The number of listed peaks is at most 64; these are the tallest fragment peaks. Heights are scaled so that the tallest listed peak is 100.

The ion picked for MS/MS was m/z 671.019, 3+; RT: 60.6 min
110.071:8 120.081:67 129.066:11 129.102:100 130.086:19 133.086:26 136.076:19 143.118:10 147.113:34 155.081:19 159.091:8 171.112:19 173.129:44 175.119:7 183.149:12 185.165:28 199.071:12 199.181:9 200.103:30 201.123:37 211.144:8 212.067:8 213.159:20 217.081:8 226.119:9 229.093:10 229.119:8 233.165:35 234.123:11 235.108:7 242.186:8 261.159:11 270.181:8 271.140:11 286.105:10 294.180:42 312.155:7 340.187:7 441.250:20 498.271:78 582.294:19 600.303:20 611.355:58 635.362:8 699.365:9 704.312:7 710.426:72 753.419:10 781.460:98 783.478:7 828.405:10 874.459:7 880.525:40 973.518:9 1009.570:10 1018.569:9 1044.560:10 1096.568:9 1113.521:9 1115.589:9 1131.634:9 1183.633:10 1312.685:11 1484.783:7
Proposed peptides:
#1 GAAAESLVESSEVAVIGFFK | 0.99
Modified residues: none | Chemical formula: C91H143N21O30 | Intensity explained: 73% | Bond coverage: 15 of 19 | From protein: Protein disulfide-isomerase (P4HB, P07237) | Protein positions: 143-162 | Organism: Homo sapiens | Residues the ladder does not order: G1-A2, E5-L7
Fragment matches: 120.081 imm. F, 129.066 b2, 129.102 y1-H2O, 130.086 y1-NH3, 143.118 int VA-CO, 147.113 y1, 171.112 int VA, 173.129 int SL-CO, 185.165 int LV-CO, 199.071 int ES-H2O, 200.103 b3, 201.123 int SL, 213.159 int LV, 217.081 int ES, 229.119 int VE, 270.181 int VAV, 271.140 b4, 294.180 y2, 441.250 y3, 498.271 y4, 582.294 b7-H2O, 600.303 b7, 611.355 y5, 699.365 b8, 710.426 y6, 781.460 y7, 828.405 b9, 880.525 y8, 1009.570 y9, 1183.633 y11, 1312.685 y12

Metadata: The sample originates from Homo sapiens. Frag. method: HCD.